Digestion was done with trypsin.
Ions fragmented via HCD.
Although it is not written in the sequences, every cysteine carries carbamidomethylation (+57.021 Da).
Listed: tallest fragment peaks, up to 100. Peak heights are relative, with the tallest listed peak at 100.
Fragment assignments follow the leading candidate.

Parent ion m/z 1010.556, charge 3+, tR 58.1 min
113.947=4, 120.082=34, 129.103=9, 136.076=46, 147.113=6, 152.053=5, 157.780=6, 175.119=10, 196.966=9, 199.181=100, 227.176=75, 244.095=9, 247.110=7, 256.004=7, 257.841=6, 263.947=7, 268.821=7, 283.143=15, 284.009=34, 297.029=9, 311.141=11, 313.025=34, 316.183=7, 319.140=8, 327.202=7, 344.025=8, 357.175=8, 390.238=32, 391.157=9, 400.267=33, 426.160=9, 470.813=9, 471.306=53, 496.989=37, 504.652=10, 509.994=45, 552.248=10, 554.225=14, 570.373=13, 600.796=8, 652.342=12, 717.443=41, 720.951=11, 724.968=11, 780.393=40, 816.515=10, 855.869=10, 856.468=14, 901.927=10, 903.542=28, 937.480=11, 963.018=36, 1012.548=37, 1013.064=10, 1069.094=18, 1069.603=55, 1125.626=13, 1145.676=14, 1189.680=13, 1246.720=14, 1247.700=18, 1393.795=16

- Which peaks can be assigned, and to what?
  * 199.181 = a2
* 227.176 = b2
* 471.306 = y4
* 136.076 = immonium Y
* 717.443 = y6
* 780.393 = b6
* 1012.548 = y18^2
* 963.018 = y17^2
* 120.082 = immonium F
* 400.267 = y3
* 390.238 = b3
* 903.542 = y8
* 1069.094 = y19^2
* 1393.795 = y12
* 283.143 = int(YF-CO)
* 554.225 = int(YFDQ)
* 1246.720 = y11
* 1145.676 = y10
* 856.468 = y15^2
* 1189.680 = y21^2
* 1125.626 = y20^2
* 570.373 = y5
* 652.342 = b5
* 311.141 = int(YF)
* 816.515 = y7
* 129.103 = y1-H2O
* 244.095 = int(DQ)
* 319.140 = int(GNF)
* 357.175 = int(DQI)
* 327.202 = int(LVN)
* 147.113 = y1

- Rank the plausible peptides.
  IIYFDQILVNVGNFFTLESVFVAPRK
ID confidence: 0.99

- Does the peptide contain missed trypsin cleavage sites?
  The count is 1, after R25.